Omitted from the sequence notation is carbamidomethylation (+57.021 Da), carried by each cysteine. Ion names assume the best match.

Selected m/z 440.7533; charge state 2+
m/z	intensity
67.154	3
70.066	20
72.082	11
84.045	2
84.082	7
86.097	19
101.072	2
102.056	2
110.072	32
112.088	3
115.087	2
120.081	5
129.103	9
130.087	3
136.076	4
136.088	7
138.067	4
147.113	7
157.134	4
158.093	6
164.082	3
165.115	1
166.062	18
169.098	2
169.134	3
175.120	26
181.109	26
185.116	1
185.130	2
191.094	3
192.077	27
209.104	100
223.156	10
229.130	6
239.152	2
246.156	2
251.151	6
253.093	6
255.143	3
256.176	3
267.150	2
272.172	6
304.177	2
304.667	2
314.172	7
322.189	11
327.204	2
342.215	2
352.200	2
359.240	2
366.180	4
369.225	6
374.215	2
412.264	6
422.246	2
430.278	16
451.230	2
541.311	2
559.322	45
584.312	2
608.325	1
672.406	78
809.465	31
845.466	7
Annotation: 209.104 -> b2+ | 672.406 -> y6+ | 559.322 -> y5+ | 110.072 -> H immonium | 809.465 -> y7+ | 181.109 -> a2+ | 175.120 -> y1+ | 86.097 -> L/I immonium | 430.278 -> y4+ | 322.189 -> b3+ | 223.156 -> int(HI-CO) | 314.172 -> int(IEA) | 251.151 -> int(HI) | 229.130 -> y2-NH3+ | 158.093 -> y1-NH3+ | 157.134 -> int(AL-CO) | 112.088 -> R-NH3 immonium | 191.094 -> b2-H2O+ | 541.311 -> y5-H2O+ | 246.156 -> y2+ | 342.215 -> y3-NH3+ | 359.240 -> y3+ | 185.130 -> int(AL) | 451.230 -> b4+ | 102.056 -> E immonium | 304.177 -> b3-H2O+ | 84.045 -> E-H2O immonium
Ranked matches: {"AHIEALAR": 0.99}
Formula: C38H65N13O11 | Mass error: -0.7 ppm | Intensity explained: 70% | Backbone bonds with an ion: 7 of 7 | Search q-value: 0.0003 | Protein: Fumarate hydratase class II (fumC, A0ABY3YZL9) | Location: 46-53 | Protein's organism: Streptomyces rimosus | Residues whose order the peaks leave open: none

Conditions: The material is from Streptomyces rimosus subsp. rimosus. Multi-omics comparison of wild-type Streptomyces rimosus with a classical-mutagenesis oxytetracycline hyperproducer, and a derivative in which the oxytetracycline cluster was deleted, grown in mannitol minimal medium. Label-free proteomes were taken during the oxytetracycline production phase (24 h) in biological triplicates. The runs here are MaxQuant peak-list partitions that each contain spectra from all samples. Conditions of this sample: material: cells. The proteins underwent trypsin digestion. Instrument = Q Exactive HF. Charge deconvolution was applied to those fragments whose charge was readable.